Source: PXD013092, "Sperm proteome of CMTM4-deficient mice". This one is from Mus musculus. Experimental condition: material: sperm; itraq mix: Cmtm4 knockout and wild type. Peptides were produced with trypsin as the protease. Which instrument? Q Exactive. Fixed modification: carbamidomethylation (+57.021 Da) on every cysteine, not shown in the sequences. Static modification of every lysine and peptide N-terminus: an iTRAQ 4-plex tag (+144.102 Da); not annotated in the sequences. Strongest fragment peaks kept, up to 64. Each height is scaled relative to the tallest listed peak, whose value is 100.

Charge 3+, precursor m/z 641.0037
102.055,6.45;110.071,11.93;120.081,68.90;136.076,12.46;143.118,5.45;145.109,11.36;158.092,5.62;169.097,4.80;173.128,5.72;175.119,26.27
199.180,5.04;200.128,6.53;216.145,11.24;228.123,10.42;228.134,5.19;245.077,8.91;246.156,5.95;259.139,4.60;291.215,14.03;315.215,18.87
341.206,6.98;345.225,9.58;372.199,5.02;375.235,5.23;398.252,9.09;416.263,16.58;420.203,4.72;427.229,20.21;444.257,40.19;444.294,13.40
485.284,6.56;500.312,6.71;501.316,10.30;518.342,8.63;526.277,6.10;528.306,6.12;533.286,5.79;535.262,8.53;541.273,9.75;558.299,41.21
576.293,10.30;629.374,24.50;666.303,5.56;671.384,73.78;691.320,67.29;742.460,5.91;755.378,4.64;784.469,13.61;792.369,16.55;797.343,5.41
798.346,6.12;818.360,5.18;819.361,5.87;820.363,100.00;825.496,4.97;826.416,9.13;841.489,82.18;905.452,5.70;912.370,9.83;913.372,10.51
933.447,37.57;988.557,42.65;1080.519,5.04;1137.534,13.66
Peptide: AVTCDELFGIINPATR
ID confidence: 0.99
PTMs: only the fixed ones
Cleavages seen: 13 of 15
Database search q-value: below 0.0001
Source protein: Dynein axonemal heavy chain 17 (Dnah17, Q69Z23)
Residues: 2145-2160
Measured neutral mass: 1919.989 Da
Fragment annotation: 175.119 [y1], 444.257 [y4], 558.299 [y5], 671.384 [y6], 784.469 [y7], 841.489 [y8], 988.557 [y9], 216.145 [b1], 315.215 [b2], 416.263 [b3], 576.293 [b4], 691.320 [b5], 820.363 [b6], 933.447 [b7], 1080.519 [b8], 1137.534 [b9], 158.092 [y1-NH3], 259.139 [y2-NH3], 427.229 [y4-NH3], 541.273 [y5-NH3], 398.252 [b3-H2O], 792.369 [a6], 905.452 [a7], 169.097 [internal PA], 228.134 [internal IN], 245.077 [internal DE], 102.055 [imm E], 120.081 [imm F], 145.109 [cleaved tag]